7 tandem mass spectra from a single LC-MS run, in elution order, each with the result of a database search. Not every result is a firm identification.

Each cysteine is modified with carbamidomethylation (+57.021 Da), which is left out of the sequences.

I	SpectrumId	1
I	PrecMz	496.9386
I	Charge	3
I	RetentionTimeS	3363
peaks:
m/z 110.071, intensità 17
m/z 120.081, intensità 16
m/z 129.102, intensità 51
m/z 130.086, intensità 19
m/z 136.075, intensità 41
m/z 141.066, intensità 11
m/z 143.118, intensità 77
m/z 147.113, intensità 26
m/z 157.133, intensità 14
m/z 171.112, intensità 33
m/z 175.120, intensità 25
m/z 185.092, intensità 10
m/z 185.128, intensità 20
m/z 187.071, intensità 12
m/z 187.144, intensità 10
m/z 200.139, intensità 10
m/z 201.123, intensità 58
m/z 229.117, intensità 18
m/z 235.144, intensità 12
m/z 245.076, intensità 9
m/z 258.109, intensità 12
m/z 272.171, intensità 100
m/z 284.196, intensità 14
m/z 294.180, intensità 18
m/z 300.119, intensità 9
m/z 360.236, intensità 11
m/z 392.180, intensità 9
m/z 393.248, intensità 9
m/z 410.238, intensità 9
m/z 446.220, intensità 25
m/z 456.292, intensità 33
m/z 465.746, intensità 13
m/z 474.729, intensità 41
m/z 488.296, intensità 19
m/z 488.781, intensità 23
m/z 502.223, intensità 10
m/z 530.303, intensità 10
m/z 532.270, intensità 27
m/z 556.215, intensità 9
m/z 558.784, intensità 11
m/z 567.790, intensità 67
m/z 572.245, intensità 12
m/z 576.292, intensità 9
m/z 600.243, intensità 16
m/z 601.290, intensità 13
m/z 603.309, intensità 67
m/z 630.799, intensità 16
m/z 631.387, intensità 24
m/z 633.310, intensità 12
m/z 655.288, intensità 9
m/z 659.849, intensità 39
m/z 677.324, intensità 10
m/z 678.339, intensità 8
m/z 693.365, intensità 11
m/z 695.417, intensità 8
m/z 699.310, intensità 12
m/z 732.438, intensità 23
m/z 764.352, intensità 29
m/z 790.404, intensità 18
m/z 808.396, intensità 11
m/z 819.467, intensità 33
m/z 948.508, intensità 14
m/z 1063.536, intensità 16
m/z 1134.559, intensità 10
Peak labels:
175.120 y1
360.236 y3
631.387 y6
732.438 y7
819.467 y8
410.238 y8(2+)
948.508 y9
1063.536 y10
532.270 y10(2+)
567.790 y11(2+)
603.309 y12(2+)
659.849 y13(2+)
171.112 b2
284.196 b3
456.292 y4-NH3
558.784 y11-H2O(2+)
143.118 a2
258.109 AAD internal
Top hit: GILAADESTGTIGKR
Match probability: 0.90

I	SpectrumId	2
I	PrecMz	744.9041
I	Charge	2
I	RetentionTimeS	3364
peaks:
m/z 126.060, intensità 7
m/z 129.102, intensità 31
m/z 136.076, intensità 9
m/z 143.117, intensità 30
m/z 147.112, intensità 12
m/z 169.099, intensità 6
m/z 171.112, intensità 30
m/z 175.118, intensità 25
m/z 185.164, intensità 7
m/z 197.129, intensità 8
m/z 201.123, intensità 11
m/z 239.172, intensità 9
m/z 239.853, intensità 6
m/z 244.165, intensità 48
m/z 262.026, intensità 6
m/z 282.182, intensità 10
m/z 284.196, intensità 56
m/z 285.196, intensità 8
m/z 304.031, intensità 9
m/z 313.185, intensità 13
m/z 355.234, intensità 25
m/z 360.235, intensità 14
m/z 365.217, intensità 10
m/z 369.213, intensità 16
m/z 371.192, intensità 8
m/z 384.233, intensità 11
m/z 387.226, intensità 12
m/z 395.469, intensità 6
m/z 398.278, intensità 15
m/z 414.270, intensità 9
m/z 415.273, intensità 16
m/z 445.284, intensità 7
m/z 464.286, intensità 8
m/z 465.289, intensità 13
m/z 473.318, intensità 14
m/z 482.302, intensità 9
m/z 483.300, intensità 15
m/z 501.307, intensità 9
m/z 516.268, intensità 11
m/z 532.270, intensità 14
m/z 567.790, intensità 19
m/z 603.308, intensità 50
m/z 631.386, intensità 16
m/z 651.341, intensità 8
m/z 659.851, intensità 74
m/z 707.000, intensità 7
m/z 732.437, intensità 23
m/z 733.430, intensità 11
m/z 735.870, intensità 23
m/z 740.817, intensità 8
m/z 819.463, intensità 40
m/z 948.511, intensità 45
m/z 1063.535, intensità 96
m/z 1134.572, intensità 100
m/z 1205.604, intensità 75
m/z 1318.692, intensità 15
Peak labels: nothing assigned
Top hit: no reliable match

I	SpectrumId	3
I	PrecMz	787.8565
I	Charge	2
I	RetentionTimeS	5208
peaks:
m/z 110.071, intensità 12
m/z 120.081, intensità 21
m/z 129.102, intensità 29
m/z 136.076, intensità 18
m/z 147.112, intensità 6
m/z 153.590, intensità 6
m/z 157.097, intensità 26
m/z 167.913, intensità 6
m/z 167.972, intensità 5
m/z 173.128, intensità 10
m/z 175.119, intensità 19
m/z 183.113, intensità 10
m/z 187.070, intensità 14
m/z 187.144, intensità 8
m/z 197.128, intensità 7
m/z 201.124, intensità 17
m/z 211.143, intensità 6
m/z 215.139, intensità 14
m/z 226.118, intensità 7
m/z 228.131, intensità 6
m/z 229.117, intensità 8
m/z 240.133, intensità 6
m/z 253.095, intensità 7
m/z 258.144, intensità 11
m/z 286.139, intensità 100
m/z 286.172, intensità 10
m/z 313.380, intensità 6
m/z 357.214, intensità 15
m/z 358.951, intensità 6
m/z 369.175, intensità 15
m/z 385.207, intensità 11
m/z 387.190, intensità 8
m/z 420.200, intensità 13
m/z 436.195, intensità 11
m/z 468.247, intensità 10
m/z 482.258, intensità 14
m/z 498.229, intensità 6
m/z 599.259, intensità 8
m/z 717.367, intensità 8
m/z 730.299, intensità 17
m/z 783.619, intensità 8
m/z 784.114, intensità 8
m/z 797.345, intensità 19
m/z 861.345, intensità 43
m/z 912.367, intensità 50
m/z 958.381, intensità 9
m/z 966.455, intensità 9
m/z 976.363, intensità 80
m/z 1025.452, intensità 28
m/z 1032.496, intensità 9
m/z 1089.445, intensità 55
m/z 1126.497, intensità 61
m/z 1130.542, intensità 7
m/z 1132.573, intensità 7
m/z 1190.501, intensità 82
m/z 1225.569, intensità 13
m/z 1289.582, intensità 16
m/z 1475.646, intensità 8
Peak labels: nothing assigned
Top hit: not identified

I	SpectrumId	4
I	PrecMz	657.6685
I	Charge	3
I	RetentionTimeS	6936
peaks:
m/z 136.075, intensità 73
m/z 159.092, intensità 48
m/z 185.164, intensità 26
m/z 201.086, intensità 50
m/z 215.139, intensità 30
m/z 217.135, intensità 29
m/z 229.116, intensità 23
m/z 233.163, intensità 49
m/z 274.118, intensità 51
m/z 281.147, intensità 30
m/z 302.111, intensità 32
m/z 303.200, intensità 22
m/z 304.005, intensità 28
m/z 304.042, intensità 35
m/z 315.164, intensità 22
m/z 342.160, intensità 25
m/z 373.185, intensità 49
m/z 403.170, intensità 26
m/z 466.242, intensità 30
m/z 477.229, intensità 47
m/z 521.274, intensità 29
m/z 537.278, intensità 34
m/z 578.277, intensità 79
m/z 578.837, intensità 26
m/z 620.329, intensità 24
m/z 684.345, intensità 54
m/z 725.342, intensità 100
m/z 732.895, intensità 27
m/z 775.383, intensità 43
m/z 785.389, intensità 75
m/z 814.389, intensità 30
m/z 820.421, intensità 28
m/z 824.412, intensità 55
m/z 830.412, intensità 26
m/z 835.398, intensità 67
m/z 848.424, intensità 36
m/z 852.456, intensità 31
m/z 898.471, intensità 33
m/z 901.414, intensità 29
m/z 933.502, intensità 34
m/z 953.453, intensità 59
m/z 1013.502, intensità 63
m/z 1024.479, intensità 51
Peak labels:
477.229 y5
578.277 y6
725.342 y7
824.412 y8
953.453 y9
1024.479 y10
848.424 b7
315.164 y3-H2O
830.412 b7-H2O
233.163 a2
373.185 QPF internal
Top hit: FLSQPFQVAEVFTGSEGK
Match probability: 0.90

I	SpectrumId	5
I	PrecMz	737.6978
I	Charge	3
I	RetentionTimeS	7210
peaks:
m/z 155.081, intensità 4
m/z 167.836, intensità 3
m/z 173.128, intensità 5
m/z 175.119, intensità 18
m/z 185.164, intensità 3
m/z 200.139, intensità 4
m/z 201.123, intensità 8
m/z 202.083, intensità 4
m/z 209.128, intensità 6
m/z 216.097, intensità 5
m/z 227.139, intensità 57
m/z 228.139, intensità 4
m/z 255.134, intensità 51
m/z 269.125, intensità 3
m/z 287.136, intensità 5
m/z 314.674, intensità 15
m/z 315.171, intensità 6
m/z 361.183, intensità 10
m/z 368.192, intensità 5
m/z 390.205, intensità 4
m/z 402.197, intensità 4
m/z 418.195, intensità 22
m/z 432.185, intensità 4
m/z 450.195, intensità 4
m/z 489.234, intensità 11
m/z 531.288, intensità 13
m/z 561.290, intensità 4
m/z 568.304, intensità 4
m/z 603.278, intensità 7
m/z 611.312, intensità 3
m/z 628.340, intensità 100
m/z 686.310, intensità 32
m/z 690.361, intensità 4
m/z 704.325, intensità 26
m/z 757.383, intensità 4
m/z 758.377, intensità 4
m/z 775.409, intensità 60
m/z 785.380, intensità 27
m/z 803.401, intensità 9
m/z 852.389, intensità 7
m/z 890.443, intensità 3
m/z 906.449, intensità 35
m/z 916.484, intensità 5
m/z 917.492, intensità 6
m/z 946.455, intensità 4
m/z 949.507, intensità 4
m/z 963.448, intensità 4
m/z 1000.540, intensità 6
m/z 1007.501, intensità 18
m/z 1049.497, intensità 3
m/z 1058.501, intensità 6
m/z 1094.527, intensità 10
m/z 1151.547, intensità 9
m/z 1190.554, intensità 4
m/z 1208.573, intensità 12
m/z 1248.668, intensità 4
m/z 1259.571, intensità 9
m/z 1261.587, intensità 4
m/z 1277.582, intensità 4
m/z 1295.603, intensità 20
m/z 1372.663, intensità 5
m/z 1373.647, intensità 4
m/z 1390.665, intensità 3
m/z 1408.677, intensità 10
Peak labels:
175.119 y1
361.183 y3
531.288 y5
628.340 y6
314.674 y6(2+)
775.409 y7
906.449 y8
1007.501 y9
1094.527 y10
1151.547 y11
1208.573 y12
1295.603 y13
1408.677 y14
255.134 b2
418.195 b3
489.234 b4
603.278 b5
704.325 b6
916.484 b8
611.312 y6-NH3
758.377 y7-NH3
1190.554 y12-H2O
1277.582 y13-H2O
1390.665 y14-H2O
686.310 b6-H2O
785.380 b7-H2O
227.139 a2
390.205 a3
155.081 PG internal
173.128 TV-CO internal
201.123 TV internal
202.083 SGG internal
216.097 NT internal
269.125 ANT-H2O internal
287.136 ANT internal
450.195 YANT internal
917.492 b8+i
Top hit: (+26)-DLYANTVLSGGSTMFPGIADR
Match probability: 0.85

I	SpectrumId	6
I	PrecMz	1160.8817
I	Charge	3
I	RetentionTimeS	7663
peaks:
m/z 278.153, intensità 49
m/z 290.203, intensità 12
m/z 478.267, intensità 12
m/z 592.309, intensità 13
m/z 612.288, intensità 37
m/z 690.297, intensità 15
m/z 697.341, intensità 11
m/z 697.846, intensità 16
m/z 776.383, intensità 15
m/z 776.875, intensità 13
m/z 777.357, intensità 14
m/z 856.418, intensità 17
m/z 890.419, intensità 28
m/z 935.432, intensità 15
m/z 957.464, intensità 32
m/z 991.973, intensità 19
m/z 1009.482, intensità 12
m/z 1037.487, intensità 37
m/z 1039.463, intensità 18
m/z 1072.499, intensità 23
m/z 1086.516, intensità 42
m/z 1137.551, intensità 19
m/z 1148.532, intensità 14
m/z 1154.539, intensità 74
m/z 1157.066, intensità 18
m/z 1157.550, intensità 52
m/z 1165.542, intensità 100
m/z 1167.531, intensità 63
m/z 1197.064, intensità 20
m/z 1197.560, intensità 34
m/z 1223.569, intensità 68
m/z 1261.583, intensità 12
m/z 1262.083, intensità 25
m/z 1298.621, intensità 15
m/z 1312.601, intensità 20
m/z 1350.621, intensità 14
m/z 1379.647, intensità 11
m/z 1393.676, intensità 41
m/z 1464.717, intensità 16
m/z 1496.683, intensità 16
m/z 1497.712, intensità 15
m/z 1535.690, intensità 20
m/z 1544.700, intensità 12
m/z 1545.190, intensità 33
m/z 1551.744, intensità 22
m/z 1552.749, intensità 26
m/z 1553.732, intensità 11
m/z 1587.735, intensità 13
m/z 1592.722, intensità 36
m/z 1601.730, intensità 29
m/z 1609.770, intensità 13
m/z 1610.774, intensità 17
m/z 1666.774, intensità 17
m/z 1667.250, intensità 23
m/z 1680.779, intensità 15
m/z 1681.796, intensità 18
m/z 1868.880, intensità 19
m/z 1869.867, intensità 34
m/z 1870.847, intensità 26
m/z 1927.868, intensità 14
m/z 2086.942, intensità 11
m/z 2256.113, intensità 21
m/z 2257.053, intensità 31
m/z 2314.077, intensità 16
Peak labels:
278.153 y2
478.267 y4
592.309 y5
856.418 y7
957.464 y8
1086.516 y9
1223.569 y10
612.288 y10(2+)
1393.676 y12
697.341 y12(2+)
1464.717 y13
1551.744 y14
776.383 y14(2+)
1680.779 y15
1868.880 y17
1157.066 y21(2+)
1587.735 y28(2+)
690.297 b5
890.419 b7
1037.487 b8
1165.542 b9
1496.683 b12
1609.770 b13
1666.774 b14
1148.532 b9-NH3
1535.690 b27-NH3(2+)
1137.551 a9
697.846 y12(2+)+i
1552.749 y14+i
1610.774 b13+i
1681.796 y15+i
Top hit: FRCPESLFQPSFLGMESAGIHETTYNSIMK selected as M+3
Match probability: 0.98

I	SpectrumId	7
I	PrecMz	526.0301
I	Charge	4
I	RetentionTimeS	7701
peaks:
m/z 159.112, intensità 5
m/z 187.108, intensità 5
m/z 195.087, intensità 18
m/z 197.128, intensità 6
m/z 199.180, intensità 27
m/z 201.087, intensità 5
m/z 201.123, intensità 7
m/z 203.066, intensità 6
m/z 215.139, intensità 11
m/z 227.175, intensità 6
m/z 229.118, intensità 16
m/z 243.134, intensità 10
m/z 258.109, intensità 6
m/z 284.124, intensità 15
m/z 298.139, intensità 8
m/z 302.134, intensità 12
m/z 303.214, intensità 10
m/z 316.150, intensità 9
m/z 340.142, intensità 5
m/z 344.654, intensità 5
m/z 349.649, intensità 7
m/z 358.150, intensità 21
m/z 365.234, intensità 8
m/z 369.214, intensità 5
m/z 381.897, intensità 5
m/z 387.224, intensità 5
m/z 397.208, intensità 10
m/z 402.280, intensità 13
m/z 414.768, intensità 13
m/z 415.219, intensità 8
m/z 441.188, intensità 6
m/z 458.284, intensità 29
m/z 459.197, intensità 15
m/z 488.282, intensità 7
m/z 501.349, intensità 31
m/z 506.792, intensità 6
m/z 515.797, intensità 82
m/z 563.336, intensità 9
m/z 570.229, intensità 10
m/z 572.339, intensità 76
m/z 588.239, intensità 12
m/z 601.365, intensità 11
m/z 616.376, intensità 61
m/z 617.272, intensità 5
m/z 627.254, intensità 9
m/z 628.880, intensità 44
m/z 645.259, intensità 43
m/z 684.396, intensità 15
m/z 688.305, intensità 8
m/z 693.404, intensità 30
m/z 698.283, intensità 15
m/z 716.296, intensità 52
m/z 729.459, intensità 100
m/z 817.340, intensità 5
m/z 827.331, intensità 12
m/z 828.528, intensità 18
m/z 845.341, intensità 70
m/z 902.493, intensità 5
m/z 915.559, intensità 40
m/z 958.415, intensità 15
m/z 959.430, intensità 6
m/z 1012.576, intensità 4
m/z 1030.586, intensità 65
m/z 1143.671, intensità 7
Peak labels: nothing assigned
Top hit: no reliable match

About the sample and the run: Cleaved with trypsin. Fragment spectra were generated by HCD and measured on Q Exactive HF.